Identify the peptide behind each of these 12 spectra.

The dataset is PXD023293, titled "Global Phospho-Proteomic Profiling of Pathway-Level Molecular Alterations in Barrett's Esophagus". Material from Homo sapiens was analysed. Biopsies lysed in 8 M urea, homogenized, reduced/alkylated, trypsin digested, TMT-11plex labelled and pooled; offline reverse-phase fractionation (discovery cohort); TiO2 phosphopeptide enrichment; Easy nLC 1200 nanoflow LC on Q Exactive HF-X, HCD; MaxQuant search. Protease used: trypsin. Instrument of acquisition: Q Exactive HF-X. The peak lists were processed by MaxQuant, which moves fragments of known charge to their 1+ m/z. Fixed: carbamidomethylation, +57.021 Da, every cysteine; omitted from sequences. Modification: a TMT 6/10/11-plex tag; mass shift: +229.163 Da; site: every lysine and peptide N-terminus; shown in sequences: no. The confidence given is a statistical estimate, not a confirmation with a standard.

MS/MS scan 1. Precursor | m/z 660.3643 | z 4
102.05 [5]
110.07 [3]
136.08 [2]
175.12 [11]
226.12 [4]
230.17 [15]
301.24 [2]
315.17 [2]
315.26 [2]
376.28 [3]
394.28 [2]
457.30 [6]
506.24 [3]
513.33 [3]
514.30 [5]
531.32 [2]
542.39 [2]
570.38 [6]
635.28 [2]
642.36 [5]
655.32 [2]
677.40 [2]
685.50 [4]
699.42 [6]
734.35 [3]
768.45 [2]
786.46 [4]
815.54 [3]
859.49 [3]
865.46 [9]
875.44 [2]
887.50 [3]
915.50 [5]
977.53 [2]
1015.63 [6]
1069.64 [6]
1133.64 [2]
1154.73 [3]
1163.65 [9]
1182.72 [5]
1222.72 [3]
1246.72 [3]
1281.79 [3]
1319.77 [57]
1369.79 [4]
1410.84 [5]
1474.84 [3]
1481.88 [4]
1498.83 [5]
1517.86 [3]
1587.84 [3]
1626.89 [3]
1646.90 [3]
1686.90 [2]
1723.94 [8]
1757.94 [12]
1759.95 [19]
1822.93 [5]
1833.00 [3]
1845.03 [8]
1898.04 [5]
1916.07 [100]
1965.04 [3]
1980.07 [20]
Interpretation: INLESEPQEFKPIGTAHNR
Estimated probability: 99%
Error: +0.0 ppm; Precursor neutral mass: 2637.428 Da; Order taken from the database: I1-N2, P12-I13, G14-N18
Ions assigned:
- Imm-E, 102.05
- Imm-H, 110.07
- y1+, 175.12
- tag ion, 230.17
- a1+, 315.26
- b2+, 457.30
- a3+, 542.39
- b3+, 570.38
- y6+, 655.32
- b4+, 699.42
- b5-H2O+, 768.45
- b5+, 786.46
- y8+, 865.46
- a6+, 887.50
- b6+, 915.50
- y9+, 1222.72
- y10+, 1369.79
- y11+, 1498.83
- y12+, 1626.89
- y13+, 1723.94

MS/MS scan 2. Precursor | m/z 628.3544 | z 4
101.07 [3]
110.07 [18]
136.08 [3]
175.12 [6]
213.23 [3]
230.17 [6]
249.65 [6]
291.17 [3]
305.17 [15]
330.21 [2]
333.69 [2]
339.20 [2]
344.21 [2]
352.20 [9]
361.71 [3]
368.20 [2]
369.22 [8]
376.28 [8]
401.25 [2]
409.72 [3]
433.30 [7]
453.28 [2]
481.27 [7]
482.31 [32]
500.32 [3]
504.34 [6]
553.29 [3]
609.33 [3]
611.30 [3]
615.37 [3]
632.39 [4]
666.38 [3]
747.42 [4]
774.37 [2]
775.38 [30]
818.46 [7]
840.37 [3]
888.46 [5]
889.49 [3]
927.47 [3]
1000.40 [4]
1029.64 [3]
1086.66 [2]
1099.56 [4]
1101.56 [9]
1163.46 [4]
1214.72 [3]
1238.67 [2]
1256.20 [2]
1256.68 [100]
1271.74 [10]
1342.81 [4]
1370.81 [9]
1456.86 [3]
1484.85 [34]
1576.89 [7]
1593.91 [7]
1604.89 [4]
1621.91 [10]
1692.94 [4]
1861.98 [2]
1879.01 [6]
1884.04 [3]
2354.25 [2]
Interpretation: EAEKLGQGVNHAADQAGK
Estimated probability: 99%
Error: +1.1 ppm; Precursor neutral mass: 2509.388 Da; Order taken from the database: E1-L5
Ions assigned:
- Imm-Q, 101.07
- Imm-H, 110.07
- tag ion, 230.17
- y1+, 376.28
- y2+, 433.30
- y3+, 504.34
- y4-NH3+, 615.37
- y4+, 632.39
- y5+, 747.42
- y6+, 818.46
- y7+, 889.49
- b5+, 1029.64
- b6+, 1086.66
- b7+, 1214.72
- b8+, 1271.74
- a9+, 1342.81
- b9+, 1370.81
- a10+, 1456.86
- b10+, 1484.85
- a11+, 1593.91
- b11-NH3+, 1604.89
- b11+, 1621.91
- b12+, 1692.94
- b14-NH3+, 1861.98
- b14+, 1879.01

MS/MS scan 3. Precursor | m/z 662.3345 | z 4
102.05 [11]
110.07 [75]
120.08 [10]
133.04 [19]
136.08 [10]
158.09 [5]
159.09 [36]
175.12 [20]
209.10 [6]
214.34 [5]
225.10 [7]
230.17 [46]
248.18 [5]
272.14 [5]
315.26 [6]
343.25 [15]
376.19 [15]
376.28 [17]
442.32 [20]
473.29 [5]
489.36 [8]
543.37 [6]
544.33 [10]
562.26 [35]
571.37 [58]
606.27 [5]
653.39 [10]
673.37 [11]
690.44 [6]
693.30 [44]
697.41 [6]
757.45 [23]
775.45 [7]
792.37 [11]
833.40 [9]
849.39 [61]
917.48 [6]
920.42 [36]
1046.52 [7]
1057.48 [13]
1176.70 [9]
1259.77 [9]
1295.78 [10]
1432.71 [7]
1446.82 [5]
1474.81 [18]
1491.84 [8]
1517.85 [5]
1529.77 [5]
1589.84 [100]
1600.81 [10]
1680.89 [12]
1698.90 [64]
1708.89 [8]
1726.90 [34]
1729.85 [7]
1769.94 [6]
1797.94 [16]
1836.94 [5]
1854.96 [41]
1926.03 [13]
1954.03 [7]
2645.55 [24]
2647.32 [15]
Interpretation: LVEWCEAKDHAGVMGESNR
Estimated probability: 99%
Error: -0.3 ppm; Precursor neutral mass: 2645.309 Da; Order taken from the database: G15-E16, S17-N18
Ions assigned:
- Imm-E, 102.05
- Imm-H, 110.07
- Imm-C(cam), 133.04
- y1-NH3+, 158.09
- Imm-W, 159.09
- y1+, 175.12
- internal HA, 209.10
- tag ion, 230.17
- y2-NH3+, 272.14
- a1+, 315.26
- b1+, 343.25
- y3+, 376.19
- b2+, 442.32
- internal KD, 473.29
- a3+, 543.37
- internal AKD, 544.33
- y5+, 562.26
- b3+, 571.37
- internal EAKD, 673.37
- y6+, 693.30
- b4+, 757.45
- y7+, 792.37
- y8+, 849.39
- b5+, 917.48
- y9+, 920.42
- b6+, 1046.52
- y10+, 1057.48
- a8+, 1446.82
- b8+, 1474.81
- y12+, 1529.77
- b9+, 1589.84
- y13+, 1600.81
- a10+, 1698.90
- b10-H2O+, 1708.89
- b10+, 1726.90
- y14+, 1729.85
- a11+, 1769.94
- b11+, 1797.94
- b12-H2O+, 1836.94
- b12+, 1854.96
- a13+, 1926.03
- b13+, 1954.03

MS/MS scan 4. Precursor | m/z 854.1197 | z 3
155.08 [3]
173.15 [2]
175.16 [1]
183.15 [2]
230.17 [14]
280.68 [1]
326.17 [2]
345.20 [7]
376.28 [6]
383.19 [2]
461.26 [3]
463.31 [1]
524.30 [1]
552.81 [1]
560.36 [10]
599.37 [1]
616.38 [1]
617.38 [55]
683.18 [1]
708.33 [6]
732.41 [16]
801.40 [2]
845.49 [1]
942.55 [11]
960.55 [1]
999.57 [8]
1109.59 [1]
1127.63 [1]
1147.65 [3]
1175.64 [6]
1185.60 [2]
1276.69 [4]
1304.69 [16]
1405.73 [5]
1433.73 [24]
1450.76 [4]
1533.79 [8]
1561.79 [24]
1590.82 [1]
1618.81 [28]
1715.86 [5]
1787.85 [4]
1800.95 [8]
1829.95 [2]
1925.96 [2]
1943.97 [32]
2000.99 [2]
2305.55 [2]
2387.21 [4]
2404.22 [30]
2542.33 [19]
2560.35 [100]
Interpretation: DGSNKSGAEEQGPIDGPSK
Estimated probability: 99%
Error: -0.5 ppm; Precursor neutral mass: 2559.337 Da; Order taken from the database: G2-K5
Ions assigned:
- internal GP, 155.08
- tag ion, 230.17
- y3++, 280.68
- internal PID, 326.17
- b1+, 345.20
- y1+, 376.28
- internal GPID, 383.19
- a3+, 461.26
- y2+, 463.31
- b6++, 524.30
- b7++, 552.81
- y3+, 560.36
- y4-H2O+, 599.37
- y4+, 617.38
- y5+, 732.41
- b12-NH3++, 801.40
- y6+, 845.49
- y7+, 942.55
- b5+, 960.55
- y8+, 999.57
- y9+, 1127.63
- a8+, 1147.65
- b8+, 1175.64
- a9+, 1276.69
- b9+, 1304.69
- a10+, 1405.73
- b10+, 1433.73
- a11+, 1533.79
- b11+, 1561.79
- a12+, 1590.82
- b12+, 1618.81
- b13+, 1715.86
- b15-H2O+, 1925.96
- b15+, 1943.97
- b16+, 2000.99
- prec+, 2560.35

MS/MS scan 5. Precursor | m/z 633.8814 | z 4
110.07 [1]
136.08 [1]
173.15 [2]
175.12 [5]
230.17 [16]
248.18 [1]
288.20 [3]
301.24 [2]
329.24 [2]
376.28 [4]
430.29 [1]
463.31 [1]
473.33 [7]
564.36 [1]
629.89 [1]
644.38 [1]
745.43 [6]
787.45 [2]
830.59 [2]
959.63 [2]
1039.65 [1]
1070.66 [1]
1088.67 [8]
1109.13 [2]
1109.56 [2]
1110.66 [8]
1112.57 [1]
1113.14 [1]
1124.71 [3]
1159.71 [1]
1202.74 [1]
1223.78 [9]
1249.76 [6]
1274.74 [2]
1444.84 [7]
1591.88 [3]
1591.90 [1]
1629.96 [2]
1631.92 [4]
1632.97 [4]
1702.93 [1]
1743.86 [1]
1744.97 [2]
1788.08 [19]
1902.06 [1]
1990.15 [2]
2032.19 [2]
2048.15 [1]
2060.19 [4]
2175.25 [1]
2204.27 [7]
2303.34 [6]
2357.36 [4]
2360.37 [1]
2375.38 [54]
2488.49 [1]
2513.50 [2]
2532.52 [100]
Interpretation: VTISDGKVADEEKPK
Estimated probability: 99%
Error: -0.7 ppm; Precursor neutral mass: 2531.496 Da; Order taken from the database: S4-D5, G6-K7, A9-D10
Ions assigned:
- tag ion, 230.17
- a1+, 301.24
- b1+, 329.24
- y1+, 376.28
- b2+, 430.29
- y2+, 473.33
- b8++, 629.89
- b5+, 745.43
- y3+, 830.59
- y4+, 959.63
- y5-H2O+, 1070.66
- y5+, 1088.67
- b7+, 1159.71
- y7+, 1274.74
- b10+, 1444.84
- b12+, 1702.93
- y10+, 1788.08
- y12+, 1990.15
- a13+, 2032.19
- b13+, 2060.19
- y14+, 2204.27
- prec+, 2532.52

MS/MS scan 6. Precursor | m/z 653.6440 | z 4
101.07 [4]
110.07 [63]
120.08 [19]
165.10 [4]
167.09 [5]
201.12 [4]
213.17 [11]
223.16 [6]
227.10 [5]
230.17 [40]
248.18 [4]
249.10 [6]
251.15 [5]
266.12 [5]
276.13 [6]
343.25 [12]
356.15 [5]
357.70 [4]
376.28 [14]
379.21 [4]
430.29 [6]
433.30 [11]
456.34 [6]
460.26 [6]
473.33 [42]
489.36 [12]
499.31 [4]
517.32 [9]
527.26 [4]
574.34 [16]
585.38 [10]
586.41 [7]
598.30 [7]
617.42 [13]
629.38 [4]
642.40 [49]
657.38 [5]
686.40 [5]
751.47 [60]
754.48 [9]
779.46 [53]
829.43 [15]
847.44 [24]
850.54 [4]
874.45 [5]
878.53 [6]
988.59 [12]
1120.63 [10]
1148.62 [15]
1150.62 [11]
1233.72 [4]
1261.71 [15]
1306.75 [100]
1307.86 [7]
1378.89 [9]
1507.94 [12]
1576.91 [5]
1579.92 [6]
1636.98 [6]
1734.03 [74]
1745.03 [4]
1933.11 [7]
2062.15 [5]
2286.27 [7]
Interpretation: LLEGHVPEEAGLKGHLPK
Estimated probability: 99%
Error: +0.1 ppm; Precursor neutral mass: 2610.547 Da; Order taken from the database: G11-H15
Ions assigned:
- Imm-H, 110.07
- internal HL-CO, 223.16
- internal PE, 227.10
- tag ion, 230.17
- internal HL, 251.15
- b1+, 343.25
- internal PEE, 356.15
- y1+, 376.28
- b2+, 456.34
- y2+, 473.33
- b3+, 585.38
- y3+, 586.41
- b4+, 642.40
- a5+, 751.47
- y10++, 754.48
- b5+, 779.46
- a6+, 850.54
- b6+, 878.53
- y8+, 1307.86
- y9+, 1378.89
- y10+, 1507.94
- y11+, 1636.98
- y12+, 1734.03

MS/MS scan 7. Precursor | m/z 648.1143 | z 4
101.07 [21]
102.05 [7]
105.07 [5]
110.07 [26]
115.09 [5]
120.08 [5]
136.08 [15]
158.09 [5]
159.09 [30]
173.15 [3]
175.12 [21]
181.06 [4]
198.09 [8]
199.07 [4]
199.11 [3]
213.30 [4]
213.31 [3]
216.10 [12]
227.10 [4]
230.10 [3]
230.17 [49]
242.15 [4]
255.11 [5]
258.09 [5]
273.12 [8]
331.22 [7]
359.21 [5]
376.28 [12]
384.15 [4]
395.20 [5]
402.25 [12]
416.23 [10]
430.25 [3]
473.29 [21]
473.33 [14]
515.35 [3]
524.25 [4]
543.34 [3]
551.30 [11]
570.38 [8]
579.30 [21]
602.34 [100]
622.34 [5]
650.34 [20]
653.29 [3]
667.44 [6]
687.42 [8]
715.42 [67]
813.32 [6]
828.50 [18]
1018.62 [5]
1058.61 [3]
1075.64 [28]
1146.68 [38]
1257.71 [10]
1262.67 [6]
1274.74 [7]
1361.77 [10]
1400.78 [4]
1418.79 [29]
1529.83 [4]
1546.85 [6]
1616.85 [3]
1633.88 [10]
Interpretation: TAAELLQSQGSQAGGSQTLKR
Estimated probability: 99%
Error: -0.3 ppm; Precursor neutral mass: 2588.428 Da; Order taken from the database: G15-K20
Ions assigned:
- Imm-Q, 101.07
- Imm-E, 102.05
- y1-NH3+, 158.09
- y1+, 175.12
- internal QS-H2O, 198.09
- internal QS, 216.10
- tag ion, 230.17
- internal LQ, 242.15
- internal SQG-H2O, 255.11
- internal SQG, 273.12
- b1+, 331.22
- b2+, 402.25
- b3+, 473.29
- y2-NH3+, 515.35
- b4+, 602.34
- a5+, 687.42
- b5+, 715.42
- b6+, 828.50
- y7+, 1018.62
- y8-NH3+, 1058.61
- y8+, 1075.64
- y9+, 1146.68
- y10-NH3+, 1257.71
- y10+, 1274.74
- y11+, 1361.77
- y12-H2O+, 1400.78
- y12+, 1418.79
- y13-NH3+, 1529.83
- y13+, 1546.85
- y14-NH3+, 1616.85
- y14+, 1633.88

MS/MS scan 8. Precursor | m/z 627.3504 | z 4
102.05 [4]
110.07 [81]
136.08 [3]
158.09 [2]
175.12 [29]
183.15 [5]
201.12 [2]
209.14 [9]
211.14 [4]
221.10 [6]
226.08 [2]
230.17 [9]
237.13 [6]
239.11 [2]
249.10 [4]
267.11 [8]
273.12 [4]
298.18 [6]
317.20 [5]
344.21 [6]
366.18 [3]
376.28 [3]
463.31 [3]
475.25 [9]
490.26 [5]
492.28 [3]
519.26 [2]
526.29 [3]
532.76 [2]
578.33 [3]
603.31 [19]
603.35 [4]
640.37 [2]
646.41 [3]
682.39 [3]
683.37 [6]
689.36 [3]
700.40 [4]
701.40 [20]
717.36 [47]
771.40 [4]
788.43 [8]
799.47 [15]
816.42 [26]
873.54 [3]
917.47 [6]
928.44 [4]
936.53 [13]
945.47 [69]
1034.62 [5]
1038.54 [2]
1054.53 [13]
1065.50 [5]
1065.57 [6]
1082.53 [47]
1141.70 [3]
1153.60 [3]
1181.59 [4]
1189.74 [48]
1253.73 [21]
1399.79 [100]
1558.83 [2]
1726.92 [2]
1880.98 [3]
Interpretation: NTEPLKQECVSLADSK
Estimated probability: 90%
Error: +0.3 ppm; Precursor neutral mass: 2505.372 Da; Order taken from the database: T2-K6, Q7-C9, V10-A13
Ions assigned:
- Imm-E, 102.05
- tag ion, 230.17
- b1+, 344.21
- y1+, 376.28
- y2+, 463.31
- y3+, 578.33
- b9-NH3++, 771.40
- b6+, 1141.70
- b9+, 1558.83
- b11-H2O+, 1726.92

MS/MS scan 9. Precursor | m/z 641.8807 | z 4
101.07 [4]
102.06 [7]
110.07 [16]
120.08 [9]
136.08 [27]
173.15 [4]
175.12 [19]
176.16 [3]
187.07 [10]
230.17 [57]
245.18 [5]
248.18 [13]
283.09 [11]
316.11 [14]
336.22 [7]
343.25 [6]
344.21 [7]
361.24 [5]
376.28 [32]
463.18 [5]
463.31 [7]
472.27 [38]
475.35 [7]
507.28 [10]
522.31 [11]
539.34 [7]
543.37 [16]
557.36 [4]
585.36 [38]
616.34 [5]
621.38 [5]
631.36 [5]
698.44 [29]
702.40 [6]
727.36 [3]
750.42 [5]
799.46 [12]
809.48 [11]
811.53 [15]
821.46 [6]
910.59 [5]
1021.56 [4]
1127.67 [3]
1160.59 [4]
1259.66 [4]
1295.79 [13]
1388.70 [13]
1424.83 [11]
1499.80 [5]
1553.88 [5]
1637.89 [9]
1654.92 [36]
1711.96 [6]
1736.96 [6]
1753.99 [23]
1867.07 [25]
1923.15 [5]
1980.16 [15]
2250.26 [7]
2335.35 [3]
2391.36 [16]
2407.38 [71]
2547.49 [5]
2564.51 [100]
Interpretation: NQLLLVTEEKENYKR
Estimated probability: 99%
Error: -0.2 ppm; Precursor neutral mass: 2563.494 Da; Order taken from the database: K10-E11, N12-K14
Ions assigned:
- Imm-Q, 101.07
- Imm-E, 102.06
- Imm-Y, 136.08
- y1+, 175.12
- tag ion, 230.17
- b1+, 344.21
- b2+, 472.27
- a3+, 557.36
- b3+, 585.36
- b4+, 698.44
- y4+, 809.48
- b5+, 811.53
- b6+, 910.59
- y6+, 1295.79
- y7+, 1424.83
- y8+, 1553.88
- y9-NH3+, 1637.89
- y9+, 1654.92
- y10-NH3+, 1736.96
- y10+, 1753.99
- y11+, 1867.07
- y12+, 1980.16
- prec+, 2564.51

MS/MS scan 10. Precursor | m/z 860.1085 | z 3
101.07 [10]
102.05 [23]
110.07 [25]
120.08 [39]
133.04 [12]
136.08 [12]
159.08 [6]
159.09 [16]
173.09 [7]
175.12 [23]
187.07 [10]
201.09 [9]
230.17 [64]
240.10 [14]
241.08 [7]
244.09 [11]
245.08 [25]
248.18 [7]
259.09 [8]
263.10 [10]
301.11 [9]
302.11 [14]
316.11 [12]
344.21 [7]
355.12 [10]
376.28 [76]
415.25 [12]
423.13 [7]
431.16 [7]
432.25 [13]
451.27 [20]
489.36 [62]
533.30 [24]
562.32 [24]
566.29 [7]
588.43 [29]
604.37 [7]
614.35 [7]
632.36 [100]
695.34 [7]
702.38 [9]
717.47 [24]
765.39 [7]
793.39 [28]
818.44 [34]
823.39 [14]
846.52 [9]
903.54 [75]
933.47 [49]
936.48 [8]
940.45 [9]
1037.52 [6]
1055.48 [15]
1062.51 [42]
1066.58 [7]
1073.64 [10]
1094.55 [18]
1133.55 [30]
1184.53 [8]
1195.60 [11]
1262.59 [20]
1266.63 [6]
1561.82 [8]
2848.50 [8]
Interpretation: MATVWDEAEQDGIGEEVLK
Estimated probability: 99%
Error: -0.1 ppm; Precursor neutral mass: 2577.304 Da; Order taken from the database: M1-A2, Q10-D11, G12-I13
Ions assigned:
- Imm-Q, 101.07
- Imm-E, 102.05
- internal GE-CO, 159.08
- Imm-W, 159.09
- internal AT, 173.09
- internal GE, 187.07
- internal EA, 201.09
- tag ion, 230.17
- internal EE-H2O, 241.08
- internal QD, 244.09
- internal DE, 245.08
- internal EE, 259.09
- internal QDG, 301.11
- internal WD, 302.11
- internal DEA, 316.11
- y1+, 376.28
- y5-NH3++, 415.25
- internal WDE, 431.16
- b2+, 432.25
- y2+, 489.36
- b3+, 533.30
- y3+, 588.43
- a4+, 604.37
- b4-H2O+, 614.35
- b4+, 632.36
- y4+, 717.47
- b5+, 818.44
- y5+, 846.52
- y6+, 903.54
- b6+, 933.47
- b7+, 1062.51
- y8+, 1073.64
- b8+, 1133.55
- b9+, 1262.59

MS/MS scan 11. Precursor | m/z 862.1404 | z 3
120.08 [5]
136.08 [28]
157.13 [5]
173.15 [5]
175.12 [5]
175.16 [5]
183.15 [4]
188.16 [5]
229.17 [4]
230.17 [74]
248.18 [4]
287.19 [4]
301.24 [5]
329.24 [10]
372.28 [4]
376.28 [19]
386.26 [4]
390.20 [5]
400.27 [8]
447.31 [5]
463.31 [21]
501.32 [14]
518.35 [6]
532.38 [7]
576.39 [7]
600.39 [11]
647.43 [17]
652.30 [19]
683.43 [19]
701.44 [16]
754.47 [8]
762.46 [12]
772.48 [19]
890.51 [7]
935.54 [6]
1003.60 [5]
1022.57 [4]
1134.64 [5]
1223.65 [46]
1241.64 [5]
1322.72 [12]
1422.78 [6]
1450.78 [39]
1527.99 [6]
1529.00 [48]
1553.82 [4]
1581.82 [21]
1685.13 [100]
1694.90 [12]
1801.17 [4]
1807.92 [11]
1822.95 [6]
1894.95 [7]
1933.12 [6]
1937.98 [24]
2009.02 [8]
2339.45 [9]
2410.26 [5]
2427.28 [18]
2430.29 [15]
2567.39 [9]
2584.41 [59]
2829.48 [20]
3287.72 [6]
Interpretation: CFDVKDVQMLQDAISK
Estimated probability: 99%
Error: -0.6 ppm; Precursor neutral mass: 2583.399 Da; Order taken from the database: F2-D3, V4-D6
Ions assigned:
- Imm-F, 120.08
- tag ion, 230.17
- y1+, 376.28
- b1+, 390.20
- y2+, 463.31
- y3+, 576.39
- y4+, 647.43
- b3+, 652.30
- y5+, 762.46
- y6+, 890.51
- y7+, 1003.60
- y8+, 1134.64
- b6+, 1223.65
- b7+, 1322.72
- a8+, 1422.78
- b8+, 1450.78
- a9+, 1553.82
- b9+, 1581.82
- b10+, 1694.90
- b11+, 1822.95
- y13+, 1933.12
- b12+, 1937.98
- b13+, 2009.02
- prec+, 2584.41

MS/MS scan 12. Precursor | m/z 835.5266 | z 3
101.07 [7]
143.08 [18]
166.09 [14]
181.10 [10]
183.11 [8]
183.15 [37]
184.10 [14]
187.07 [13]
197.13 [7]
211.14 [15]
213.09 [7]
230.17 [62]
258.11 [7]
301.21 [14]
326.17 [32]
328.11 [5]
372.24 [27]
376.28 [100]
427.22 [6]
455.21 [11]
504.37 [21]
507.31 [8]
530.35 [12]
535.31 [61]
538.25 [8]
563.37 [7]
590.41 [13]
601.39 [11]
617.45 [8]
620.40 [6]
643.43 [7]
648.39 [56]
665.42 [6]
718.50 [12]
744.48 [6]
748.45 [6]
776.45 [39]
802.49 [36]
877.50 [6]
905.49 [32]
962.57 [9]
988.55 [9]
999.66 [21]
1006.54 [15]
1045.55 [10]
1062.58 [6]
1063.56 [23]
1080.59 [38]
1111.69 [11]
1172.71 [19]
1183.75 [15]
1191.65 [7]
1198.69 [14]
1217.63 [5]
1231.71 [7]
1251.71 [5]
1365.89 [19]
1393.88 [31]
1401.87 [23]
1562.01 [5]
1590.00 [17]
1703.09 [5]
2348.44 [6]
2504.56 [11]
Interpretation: TTPLKPSPLPVIPDTIK
Estimated probability: 90%
Error: -0.7 ppm; Precursor neutral mass: 2503.558 Da; Order taken from the database: T1-K5, P6-S7, P8-L9, P10-V11, P13-D14, T15-I16
Ions assigned:
- tag ion, 230.17
- internal IPD, 326.17
- y1+, 376.28
- internal IPDT, 427.22
- y3+, 590.41
- y5+, 802.49
- b5+, 999.66
- y8+, 1111.69
- b7+, 1183.75
- a9+, 1365.89
- b9+, 1393.88
- a11+, 1562.01
- b11+, 1590.00
- b12+, 1703.09
- prec+, 2504.56